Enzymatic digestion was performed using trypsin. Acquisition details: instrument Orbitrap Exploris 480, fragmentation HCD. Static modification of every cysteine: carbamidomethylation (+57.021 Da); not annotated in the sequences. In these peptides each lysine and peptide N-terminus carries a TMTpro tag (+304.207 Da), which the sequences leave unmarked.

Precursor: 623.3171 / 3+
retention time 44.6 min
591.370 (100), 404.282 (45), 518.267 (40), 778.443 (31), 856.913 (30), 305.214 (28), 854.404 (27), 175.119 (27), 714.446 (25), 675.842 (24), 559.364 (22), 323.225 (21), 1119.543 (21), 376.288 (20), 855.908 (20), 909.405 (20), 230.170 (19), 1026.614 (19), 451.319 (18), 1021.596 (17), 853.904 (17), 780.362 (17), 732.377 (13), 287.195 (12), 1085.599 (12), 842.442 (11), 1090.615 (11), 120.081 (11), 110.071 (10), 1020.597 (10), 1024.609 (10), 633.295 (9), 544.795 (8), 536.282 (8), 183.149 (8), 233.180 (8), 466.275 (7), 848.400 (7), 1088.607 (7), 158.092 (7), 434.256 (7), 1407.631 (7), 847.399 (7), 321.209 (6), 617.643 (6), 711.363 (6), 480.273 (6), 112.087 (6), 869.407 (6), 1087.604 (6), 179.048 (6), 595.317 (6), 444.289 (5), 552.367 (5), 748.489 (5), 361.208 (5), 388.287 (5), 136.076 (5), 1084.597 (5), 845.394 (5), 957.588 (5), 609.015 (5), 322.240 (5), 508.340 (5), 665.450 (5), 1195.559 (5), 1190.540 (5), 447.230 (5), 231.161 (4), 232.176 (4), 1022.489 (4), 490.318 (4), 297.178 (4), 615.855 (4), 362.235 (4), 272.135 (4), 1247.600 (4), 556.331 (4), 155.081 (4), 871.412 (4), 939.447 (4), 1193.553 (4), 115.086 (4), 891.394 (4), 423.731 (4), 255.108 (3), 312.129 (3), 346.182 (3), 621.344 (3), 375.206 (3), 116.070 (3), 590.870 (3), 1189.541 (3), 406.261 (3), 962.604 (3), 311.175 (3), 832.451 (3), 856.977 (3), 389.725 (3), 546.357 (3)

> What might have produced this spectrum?
RCQPIEFDATGNR - confident, 99%

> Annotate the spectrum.
imm. R-NH3 112.087 | imm. F 120.081 | y1-NH3 158.092 | y1 175.119 | b1++ 231.161 | y2-NH3 272.135 | cleaved tag 305.214 | b2++ 311.175 | y3 346.182 | b3++ 375.206 | b4++ 423.731 | y4 447.230 | b5++ 480.273 | y5 518.267 | b6-NH3++ 536.282 | b6++ 544.795 | parent-NH3+++ 617.643 | b2 621.344 | y6 633.295 | b8++ 675.842 | b9++ 711.363 | b3-NH3 732.377 | y7 780.362 | y8-H2O 891.394 | y8 909.405 | y9 1022.489 | y10 1119.543 | y11 1247.600 | y12 1407.631

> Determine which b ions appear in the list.
b1, b2, b3, b4, b5, b6, b8 and b9.